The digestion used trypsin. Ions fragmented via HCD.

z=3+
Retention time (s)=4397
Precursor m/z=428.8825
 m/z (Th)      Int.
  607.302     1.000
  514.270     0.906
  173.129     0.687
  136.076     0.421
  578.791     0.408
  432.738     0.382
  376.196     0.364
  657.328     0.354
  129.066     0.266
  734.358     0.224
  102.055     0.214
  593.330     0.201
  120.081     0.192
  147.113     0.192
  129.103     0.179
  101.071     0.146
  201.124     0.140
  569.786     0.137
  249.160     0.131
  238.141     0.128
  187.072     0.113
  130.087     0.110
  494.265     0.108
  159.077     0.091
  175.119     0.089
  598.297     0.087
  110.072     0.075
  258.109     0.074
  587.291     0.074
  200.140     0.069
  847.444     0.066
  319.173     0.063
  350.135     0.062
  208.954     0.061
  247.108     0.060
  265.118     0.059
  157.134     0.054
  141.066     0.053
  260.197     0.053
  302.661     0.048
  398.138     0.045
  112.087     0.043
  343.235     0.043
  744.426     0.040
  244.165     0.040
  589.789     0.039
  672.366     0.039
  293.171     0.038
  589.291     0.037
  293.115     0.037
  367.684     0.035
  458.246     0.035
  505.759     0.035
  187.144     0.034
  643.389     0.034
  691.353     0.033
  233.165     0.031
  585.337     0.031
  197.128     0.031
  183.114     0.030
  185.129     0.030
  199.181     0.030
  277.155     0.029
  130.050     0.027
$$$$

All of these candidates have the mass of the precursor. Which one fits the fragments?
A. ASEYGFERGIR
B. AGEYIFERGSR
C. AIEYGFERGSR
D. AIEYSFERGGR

B, which is AGEYIFERGSR. The b and y ions that match come to 3 for A, 11 for B, 7 for C and 3 for D.

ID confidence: firm
Peak labels: 175.119 y1; 319.173 y3; 238.141 y4^2; 302.661 y5^2; 376.196 y6^2; 432.738 y7^2; 514.270 y8^2; 578.791 y9^2; 607.302 y10^2; 129.066 b2; 258.109 b3; 458.246 y4-NH3; 587.291 y5-NH3; 734.358 y6-NH3; 367.684 y6-NH3^2; 847.444 y7-NH3; 505.759 y8-NH3^2; 569.786 y9-H2O^2; 598.297 y10-H2O^2; 101.071 a2; 159.077 int(GE-CO); 187.072 int(GE); 249.160 int(YI-CO); 265.118 int(EY-CO); 277.155 int(YI); 293.115 int(EY); 350.135 int(GEY); 102.055 immonium E; 112.087 immonium R-NH3; 120.081 immonium F; 136.076 immonium Y